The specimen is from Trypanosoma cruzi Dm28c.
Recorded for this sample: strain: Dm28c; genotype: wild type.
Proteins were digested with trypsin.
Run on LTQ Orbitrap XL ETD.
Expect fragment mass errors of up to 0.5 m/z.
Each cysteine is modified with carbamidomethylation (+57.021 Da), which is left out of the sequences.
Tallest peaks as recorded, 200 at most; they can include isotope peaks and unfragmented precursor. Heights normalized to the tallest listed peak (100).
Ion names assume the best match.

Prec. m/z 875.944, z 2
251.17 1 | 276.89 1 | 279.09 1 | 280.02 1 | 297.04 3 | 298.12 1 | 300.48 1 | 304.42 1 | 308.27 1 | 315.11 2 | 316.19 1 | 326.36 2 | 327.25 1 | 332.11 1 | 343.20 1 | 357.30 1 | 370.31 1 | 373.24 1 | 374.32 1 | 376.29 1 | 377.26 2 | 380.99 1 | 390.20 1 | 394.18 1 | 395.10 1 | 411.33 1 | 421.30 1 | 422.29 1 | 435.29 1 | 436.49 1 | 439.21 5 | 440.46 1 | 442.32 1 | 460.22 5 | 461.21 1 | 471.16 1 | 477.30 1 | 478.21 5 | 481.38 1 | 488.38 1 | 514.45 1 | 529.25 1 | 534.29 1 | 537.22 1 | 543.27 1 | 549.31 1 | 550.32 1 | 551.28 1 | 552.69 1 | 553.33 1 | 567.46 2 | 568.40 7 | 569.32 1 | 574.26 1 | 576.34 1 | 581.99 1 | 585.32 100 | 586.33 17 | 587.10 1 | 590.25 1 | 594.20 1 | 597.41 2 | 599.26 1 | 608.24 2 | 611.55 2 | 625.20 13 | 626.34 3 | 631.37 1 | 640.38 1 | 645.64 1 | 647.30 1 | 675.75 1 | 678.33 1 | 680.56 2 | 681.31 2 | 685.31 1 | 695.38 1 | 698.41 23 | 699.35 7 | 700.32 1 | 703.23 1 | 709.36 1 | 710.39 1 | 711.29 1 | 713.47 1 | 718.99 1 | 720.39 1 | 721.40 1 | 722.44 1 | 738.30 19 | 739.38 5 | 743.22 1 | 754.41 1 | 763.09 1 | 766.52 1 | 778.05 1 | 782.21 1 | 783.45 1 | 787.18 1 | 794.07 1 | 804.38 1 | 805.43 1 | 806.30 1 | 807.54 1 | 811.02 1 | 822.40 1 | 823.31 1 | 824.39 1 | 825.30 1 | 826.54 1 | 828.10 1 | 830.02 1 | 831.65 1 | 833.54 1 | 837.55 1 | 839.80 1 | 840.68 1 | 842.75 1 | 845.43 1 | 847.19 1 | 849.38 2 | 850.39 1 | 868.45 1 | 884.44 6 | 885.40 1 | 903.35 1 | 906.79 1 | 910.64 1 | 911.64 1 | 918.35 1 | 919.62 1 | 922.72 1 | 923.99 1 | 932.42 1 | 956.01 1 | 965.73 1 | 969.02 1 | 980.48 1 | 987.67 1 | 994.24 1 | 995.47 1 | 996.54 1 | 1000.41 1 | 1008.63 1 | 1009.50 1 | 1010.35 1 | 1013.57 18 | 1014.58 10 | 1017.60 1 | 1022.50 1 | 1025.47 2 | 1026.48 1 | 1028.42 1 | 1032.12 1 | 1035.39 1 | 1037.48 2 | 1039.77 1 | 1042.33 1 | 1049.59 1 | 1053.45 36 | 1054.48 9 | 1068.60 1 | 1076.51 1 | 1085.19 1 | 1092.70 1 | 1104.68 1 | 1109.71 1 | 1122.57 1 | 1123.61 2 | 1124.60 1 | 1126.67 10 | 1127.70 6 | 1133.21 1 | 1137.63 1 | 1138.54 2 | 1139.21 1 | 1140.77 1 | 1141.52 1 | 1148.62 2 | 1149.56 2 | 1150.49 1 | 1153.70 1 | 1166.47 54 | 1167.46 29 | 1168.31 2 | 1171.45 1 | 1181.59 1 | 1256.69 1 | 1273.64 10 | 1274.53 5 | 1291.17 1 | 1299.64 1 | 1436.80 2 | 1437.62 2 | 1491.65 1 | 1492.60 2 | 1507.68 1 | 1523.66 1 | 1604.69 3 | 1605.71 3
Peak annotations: y5 at 585.32, y6 +I at 698.41, y7 +W at 884.44, y8 +E at 1013.57, y9 +I at 1126.67, y10 +F at 1273.64, y11 +Y at 1436.80, b4 at 478.21, b5 +F at 625.20, b6 +I at 738.30, b8 +EW at 1053.45, b9 +I at 1166.47, b13 at 1604.69, y5-17 at 568.40, b3-18 at 297.04, b4-18 at 460.22, b7-18 at 849.38, b9-18 at 1148.62, a8 at 1025.47, a9 at 1138.54, b4-18 isotope at 461.21, y5-17 isotope at 569.32, y5 isotope at 586.33, b5 isotope at 626.34, y6 isotope at 699.35, b6 isotope at 739.38, b7-18 isotope at 850.39, y7 isotope at 885.40, y8 isotope at 1014.58, b8 isotope at 1054.48, y9 isotope at 1127.70, b9-18 isotope at 1149.56, b9 isotope at 1167.46, y10 isotope at 1274.53, y11 isotope at 1437.62, b13 isotope at 1605.71
Top candidate: (+26)-NSSYFIEWIPNNIK, 90%
Mods: an acetaldehyde adduct on the N-terminus
Share of listed intensity explained: 78%
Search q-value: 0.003
Order taken from the database: N1-S3, P10-I13